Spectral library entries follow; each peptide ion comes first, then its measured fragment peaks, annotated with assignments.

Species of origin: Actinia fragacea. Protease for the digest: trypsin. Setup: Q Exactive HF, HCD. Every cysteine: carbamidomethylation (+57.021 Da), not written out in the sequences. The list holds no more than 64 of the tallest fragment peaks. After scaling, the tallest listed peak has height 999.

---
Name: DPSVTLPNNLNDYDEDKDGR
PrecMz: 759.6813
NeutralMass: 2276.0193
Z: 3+
data:
  - [101.072, 81]
  - [110.072, 84]
  - [120.081, 100]
  - [129.103, 168]
  - [136.076, 198, "imm(Y)"]
  - [147.113, 88]
  - [156.077, 128]
  - [167.082, 128]
  - [173.129, 85, "int(VT-CO)"]
  - [175.119, 158, "y1"]
  - [185.092, 362, "a2"]
  - [187.145, 145]
  - [195.077, 79, "b2-H2O"]
  - [201.124, 211, "int(VT)"]
  - [210.431, 111]
  - [212.103, 270, "int(PN)"]
  - [213.088, 213, "b2"]
  - [226.119, 111]
  - [228.135, 82, "int(NL)"]
  - [232.141, 406, "y2"]
  - [243.134, 106]
  - [264.099, 92]
  - [269.161, 91]
  - [270.146, 103, "int(SVT-H2O)"]
  - [282.109, 680, "b3-H2O"]
  - [288.156, 93, "int(SVT)"]
  - [300.119, 335, "b3"]
  - [300.156, 83]
  - [326.147, 236, "int(PNN)"]
  - [338.182, 91]
  - [363.166, 84]
  - [367.198, 102]
  - [381.176, 226, "b4-H2O"]
  - [399.188, 85, "b4"]
  - [410.204, 87]
  - [428.214, 140]
  - [439.229, 112, "int(LPNN)"]
  - [475.262, 162, "y4"]
  - [482.225, 186, "b5-H2O"]
  - [500.236, 155, "b5"]
  - [510.303, 118]
  - [536.759, 125]
  - [537.259, 128]
  - [542.282, 105]
  - [590.289, 83, "y5"]
  - [595.308, 151, "b6-H2O"]
  - [613.318, 98, "b6"]
  - [629.277, 79]
  - [719.332, 98, "y6"]
  - [824.349, 303, "y14-NH3(2+)"]
  - [832.861, 999, "y14(2+)"]
  - [834.449, 78]
  - [857.436, 150]
  - [889.401, 143, "y15(2+)"]
  - [970.517, 100]
  - [997.420, 210, "y8"]
  - [1071.501, 215]
  - [1072.506, 579, "y19-H2O(2+)"]
  - [1099.562, 110]
  - [1112.446, 161, "y9"]
  - [1213.603, 230]
  - [1226.491, 320, "y10"]
  - [1433.580, 85]
  - [1664.707, 124, "y14"]
Reliability: 0.99